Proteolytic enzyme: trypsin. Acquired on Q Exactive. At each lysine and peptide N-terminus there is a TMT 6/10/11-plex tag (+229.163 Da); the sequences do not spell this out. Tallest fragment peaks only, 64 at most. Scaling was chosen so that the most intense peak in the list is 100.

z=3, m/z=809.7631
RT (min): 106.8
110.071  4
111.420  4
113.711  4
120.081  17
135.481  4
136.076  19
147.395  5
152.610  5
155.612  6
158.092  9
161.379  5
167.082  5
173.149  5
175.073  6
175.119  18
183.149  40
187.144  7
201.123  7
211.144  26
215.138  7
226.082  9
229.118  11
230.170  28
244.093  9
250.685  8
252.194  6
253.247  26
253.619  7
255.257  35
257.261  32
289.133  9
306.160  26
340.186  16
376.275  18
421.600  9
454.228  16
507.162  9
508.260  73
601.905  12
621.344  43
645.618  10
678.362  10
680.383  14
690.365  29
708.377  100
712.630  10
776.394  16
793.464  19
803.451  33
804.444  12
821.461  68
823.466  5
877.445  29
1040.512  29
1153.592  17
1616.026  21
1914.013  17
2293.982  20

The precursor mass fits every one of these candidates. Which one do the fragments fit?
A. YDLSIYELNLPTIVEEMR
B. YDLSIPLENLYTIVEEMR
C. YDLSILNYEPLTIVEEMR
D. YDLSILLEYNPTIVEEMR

Option B, YDLSIPLENLYTIVEEMR. For the b and y ions, the match counts are 8 for A, 10 for B, 8 for C and 8 for D.

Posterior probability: 99%
Assignments: Y immonium = 136.08, y1-NH3 = 158.09, y1 = 175.12, internal IP-CO = 183.15, internal TI-CO = 187.14, internal LS = 201.12, internal IP = 211.14, internal TI = 215.14, internal EN-H2O = 226.08, internal DL = 229.12, cleaved tag = 230.17, internal EN = 244.09, y2-NH3 = 289.13, y2 = 306.16, internal PLE = 340.19, internal PLEN = 454.23, b2 = 508.26, b3 = 621.34, a4 = 680.38, b4-H2O = 690.37, b4 = 708.38, y6 = 776.39, a5 = 793.46, b5-H2O = 803.45, b5 = 821.46, y7 = 877.45, y8 = 1040.51, y9 = 1153.59